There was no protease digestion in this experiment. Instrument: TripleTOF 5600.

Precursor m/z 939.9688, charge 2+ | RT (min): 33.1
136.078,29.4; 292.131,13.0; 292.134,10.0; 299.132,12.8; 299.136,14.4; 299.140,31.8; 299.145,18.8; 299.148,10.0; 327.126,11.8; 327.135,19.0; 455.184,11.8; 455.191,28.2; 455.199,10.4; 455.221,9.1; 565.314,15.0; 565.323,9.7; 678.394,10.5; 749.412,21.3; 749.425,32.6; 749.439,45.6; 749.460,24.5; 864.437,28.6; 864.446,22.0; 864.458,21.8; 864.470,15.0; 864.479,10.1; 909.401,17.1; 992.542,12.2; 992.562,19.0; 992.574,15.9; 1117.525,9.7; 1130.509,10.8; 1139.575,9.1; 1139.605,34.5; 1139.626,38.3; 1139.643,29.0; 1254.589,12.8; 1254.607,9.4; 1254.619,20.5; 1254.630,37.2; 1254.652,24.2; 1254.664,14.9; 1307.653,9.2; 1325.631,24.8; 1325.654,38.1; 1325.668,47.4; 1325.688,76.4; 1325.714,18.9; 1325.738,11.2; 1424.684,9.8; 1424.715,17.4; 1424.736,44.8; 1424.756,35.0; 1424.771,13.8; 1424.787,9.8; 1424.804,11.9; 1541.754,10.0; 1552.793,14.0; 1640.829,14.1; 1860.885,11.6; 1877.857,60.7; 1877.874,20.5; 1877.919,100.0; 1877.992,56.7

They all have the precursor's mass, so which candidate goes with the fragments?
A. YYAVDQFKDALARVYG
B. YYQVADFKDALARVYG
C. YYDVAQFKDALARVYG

Result: B, YYQVADFKDALARVYG.

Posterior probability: 0.99
Marked peaks: 565.314 (y5); 678.394 (y6); 749.425 (y7); 864.458 (y8); 992.562 (y9); 1139.626 (y10); 1254.652 (y11); 1325.688 (y12); 1424.756 (y13); 1552.793 (y14); 327.135 (b2); 455.191 (b3); 1130.509 (b9); 1541.754 (b13); 1640.829 (b14); 1307.653 (y12-H2O); 299.140 (a2); 136.078 (Y immonium)